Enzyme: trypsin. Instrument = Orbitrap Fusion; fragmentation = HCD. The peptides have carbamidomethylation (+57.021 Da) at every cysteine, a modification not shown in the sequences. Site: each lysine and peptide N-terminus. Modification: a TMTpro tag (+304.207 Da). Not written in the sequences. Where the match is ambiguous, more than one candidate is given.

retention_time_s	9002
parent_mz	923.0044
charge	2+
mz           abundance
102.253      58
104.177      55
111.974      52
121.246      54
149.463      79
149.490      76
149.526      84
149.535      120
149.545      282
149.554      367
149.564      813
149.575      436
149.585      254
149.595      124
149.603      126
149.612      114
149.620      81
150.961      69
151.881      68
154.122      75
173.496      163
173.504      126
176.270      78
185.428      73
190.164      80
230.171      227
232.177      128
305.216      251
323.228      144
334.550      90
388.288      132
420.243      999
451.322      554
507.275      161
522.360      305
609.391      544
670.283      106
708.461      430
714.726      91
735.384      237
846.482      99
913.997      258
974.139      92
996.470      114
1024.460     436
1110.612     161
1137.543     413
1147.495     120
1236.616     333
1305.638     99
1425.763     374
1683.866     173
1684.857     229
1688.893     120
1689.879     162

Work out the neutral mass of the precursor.
Computed: 1843.994 Da. Method: (m/z − 1.00728) × 2.

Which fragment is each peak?
y1 +K 451.322, y2 +A 522.360, y3 +S 609.391, y4 +V 708.461, y7 +CEI 1110.612, y10 +SLD 1425.763, b1 +N[Deamidated] 420.243, b2 +S 507.275, b4 +LD 735.384, b6 +CE 1024.460, b7 +I 1137.543, b8 +V 1236.616, b9-H2O 1305.638, a6 996.470, precursor-H2O++ 913.997, tag ion 305.216

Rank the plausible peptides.
N[Deamidated]SLDCEIVSAK (confident)